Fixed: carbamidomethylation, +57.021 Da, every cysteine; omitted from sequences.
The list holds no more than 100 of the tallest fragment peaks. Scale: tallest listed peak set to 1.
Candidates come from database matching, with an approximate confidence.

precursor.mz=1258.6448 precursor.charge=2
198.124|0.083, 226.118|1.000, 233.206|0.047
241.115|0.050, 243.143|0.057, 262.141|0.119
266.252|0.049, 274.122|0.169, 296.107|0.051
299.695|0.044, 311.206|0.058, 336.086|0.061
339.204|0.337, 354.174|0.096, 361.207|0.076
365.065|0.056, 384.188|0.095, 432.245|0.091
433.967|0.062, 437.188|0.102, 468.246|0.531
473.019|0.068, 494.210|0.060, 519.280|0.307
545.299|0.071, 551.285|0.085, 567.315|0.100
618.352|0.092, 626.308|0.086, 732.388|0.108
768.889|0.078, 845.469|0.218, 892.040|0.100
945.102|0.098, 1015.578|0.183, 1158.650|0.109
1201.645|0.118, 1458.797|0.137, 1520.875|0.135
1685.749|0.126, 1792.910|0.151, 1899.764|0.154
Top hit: GTPQIEVTFDIDANGILNVSAVDK
Estimated confidence: probable
Close rivals: none
Theoretical neutral mass: 2515.2806 Da
Precursor mass error: -2.2 ppm
Matched intensity: 40%
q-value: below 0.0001
Precursor neutral mass: 2515.275 Da
Order taken from the database: G1-Q4, I5-E6, V7-N14, G15-I16, D23-K24
Peak assignments:
262.141 y(2)
339.204 int. PQI
361.207 y(3)
384.188 b(4)
432.245 y(4)
468.246 int. PQIE
519.280 y(5)
567.315 int. PQIEV
618.352 y(6)
626.308 b(6)
732.388 y(7)
845.469 y(8)
1015.578 y(10)

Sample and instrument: Organism(s): Schistosoma mansoni. Experimental condition: material: male posterior third (back end); time: adult, 45 days after mouse infection; sex: male. Protease for the digest: trypsin.